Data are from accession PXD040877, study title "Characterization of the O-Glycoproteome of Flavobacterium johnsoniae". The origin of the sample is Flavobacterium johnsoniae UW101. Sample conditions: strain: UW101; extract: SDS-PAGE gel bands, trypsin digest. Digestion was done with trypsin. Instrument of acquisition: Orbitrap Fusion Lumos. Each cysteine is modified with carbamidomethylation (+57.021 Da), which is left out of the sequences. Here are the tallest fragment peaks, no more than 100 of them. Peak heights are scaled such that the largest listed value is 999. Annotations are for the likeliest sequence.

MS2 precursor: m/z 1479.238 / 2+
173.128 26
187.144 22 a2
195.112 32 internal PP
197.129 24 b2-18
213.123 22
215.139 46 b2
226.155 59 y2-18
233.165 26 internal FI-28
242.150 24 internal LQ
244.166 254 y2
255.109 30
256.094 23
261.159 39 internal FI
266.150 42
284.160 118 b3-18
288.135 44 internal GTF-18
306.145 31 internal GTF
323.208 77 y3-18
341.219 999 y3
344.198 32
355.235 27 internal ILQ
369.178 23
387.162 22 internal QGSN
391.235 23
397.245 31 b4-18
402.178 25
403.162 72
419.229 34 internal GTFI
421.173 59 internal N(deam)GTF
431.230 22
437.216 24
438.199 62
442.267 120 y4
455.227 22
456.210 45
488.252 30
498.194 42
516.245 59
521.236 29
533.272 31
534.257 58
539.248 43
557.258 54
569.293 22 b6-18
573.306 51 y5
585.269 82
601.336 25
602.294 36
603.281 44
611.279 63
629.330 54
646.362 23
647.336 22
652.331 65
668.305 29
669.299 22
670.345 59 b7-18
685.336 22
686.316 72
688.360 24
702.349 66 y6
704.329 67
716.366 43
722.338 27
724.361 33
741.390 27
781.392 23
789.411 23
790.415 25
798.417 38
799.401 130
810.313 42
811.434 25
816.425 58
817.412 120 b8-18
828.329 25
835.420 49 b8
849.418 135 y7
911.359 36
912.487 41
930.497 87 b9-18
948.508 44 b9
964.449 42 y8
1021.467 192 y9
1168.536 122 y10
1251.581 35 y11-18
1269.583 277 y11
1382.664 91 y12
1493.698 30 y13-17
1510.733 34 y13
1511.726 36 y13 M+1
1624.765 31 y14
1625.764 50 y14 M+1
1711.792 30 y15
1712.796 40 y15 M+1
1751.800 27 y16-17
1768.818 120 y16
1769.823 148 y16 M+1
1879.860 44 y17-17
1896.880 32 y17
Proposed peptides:
* ITSIN(deam)GTFILQGSNQITFGDFEMTPPK [strong]
Mods: deamidation on N5; Molecular formula: C133H205N31O43S; Theoretical neutral mass: 2956.4528 Da; Intensity explained: 66%; Backbone bonds with an ion: 19 of 26; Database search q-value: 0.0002